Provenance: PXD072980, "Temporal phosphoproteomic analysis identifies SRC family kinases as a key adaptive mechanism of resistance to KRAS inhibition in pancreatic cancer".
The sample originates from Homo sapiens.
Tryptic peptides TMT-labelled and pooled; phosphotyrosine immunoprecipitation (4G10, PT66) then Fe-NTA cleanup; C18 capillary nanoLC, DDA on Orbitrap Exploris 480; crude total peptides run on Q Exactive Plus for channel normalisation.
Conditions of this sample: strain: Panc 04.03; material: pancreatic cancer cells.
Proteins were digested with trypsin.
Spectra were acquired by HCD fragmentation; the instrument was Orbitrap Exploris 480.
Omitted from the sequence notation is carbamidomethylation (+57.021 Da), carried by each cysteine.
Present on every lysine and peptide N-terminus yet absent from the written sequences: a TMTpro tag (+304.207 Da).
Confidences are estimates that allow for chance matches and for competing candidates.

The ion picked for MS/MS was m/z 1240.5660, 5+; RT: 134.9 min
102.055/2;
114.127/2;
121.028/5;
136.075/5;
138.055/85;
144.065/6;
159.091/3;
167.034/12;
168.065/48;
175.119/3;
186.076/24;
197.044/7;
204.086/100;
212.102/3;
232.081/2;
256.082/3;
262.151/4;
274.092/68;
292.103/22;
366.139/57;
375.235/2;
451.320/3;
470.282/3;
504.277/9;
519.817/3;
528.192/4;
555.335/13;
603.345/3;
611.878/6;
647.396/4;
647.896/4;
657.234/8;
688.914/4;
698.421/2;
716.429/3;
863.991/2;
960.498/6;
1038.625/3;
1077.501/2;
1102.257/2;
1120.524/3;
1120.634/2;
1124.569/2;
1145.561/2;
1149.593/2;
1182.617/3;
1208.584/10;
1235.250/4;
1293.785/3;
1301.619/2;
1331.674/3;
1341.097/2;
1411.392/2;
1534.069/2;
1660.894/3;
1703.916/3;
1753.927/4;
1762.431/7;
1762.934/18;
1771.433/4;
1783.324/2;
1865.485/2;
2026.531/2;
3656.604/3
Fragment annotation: y1 +R = 175.119, y2 +S = 262.151, y3 +I = 375.235, y4 +E = 504.277, y5 +V = 603.345, y6 +L = 716.429, y9 +YLQ = 1120.634, b6++ = 470.282, b7 +V = 1038.625, b7++ = 519.817, b8++ +A = 555.335, b9++ +L = 611.878, b10 +A = 1293.785, b10++ = 647.396, b14++ = 863.991, b20++ = 1182.617, y6-H2O = 698.421, b11-H2O++ = 688.914, HexNAc fragment oxonium = 138.055, HexNAc fragment oxonium = 144.065, HexNAc-2H2O oxonium = 168.065, HexNAc-H2O oxonium = 186.076, HexNAc oxonium = 204.086, NeuAc-H2O oxonium = 274.092, NeuAc oxonium = 292.103, HexHexNAc oxonium = 366.139, Hex2HexNAc oxonium = 528.192, HexHexNAcNeuAc oxonium = 657.234, Y0++ = 1660.894, Y1++ = 1762.431, imm E = 102.055, imm Y = 136.075, b10++ iso1 = 647.896, Y1++ iso1 = 1762.934
Call: VVHAVEVALATFNAESNGSYLQLVEISR, glycosylated (about 2878 Da of glycan, composition uncertain) [90%]
Measured neutral mass: 6197.794 Da